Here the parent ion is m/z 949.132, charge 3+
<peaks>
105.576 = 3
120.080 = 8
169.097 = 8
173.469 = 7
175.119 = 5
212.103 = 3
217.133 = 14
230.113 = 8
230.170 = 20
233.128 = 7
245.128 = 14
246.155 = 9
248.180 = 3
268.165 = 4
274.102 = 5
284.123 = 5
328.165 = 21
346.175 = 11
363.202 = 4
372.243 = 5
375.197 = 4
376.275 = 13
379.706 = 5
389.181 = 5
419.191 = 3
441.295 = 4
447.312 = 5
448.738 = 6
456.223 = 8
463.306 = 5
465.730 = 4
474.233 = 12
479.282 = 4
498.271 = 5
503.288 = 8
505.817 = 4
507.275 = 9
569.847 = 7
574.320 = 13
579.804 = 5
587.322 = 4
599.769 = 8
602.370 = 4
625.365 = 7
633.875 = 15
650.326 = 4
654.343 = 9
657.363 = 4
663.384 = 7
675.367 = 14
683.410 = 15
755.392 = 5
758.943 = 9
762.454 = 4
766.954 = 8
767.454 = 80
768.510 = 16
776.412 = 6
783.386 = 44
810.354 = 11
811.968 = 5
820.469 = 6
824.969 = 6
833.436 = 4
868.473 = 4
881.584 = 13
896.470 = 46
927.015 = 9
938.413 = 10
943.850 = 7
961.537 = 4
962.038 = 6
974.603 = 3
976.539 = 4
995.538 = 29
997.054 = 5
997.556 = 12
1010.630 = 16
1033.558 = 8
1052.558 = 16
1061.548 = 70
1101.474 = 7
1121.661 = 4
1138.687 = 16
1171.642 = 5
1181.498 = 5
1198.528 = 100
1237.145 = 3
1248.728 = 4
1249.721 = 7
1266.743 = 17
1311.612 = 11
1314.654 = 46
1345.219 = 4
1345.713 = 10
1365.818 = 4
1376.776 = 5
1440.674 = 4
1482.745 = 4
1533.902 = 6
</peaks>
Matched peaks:
m/z 1198.528: y9
m/z 1061.548: b9
m/z 328.165: PFT-H2O internal
m/z 230.170: tag ion
m/z 675.367: b5
m/z 574.320: b4
m/z 474.233: PFTQ internal
m/z 1311.612: y10
m/z 810.354: y6
m/z 346.175: PFT internal
m/z 938.413: y7
m/z 246.155: y2
m/z 503.288: b3
m/z 120.080: F immonium
m/z 599.769: y9++
m/z 1033.558: a9
m/z 1101.474: y8
m/z 776.412: b6
m/z 1181.498: y9-NH3
m/z 372.243: b2
m/z 274.102: TGD internal
m/z 175.119: y1
m/z 389.181: PYQ internal
m/z 833.436: b7
m/z 375.197: y3
m/z 650.326: y5
m/z 657.363: b5-H2O
Top hit: [TMT6plex]-AAMATTGDLPFTQLPYQC[Carbamidomethyl]FQEAR
Certainty: confident
Formula: C123[13C]4H194N31[15N]O38S2
Calculated monoisotopic mass: 2844.3778 Da
Intensity explained: 35%
Bond coverage: 16 of 22
Organism: Chaetomium thermophilum
Measured neutral mass: 2844.374 Da
Order not shown by the fragments: A1-A2, D8-L9, P10-Q13, F19-Q20

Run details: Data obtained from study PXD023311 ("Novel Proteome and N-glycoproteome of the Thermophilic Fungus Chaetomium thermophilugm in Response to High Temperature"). The sample was taken from Thermochaetoides thermophila. Recorded for this sample: strain: CGMCC 3.17990; material: mycelium; medium: CCM medium; time: 3 days growth; temperature: 30, 50 and 55 °C mixed in one TMT set; fraction: 12. Proteins were digested with trypsin. Recorded with HCD fragmentation (instrument: Q Exactive Plus).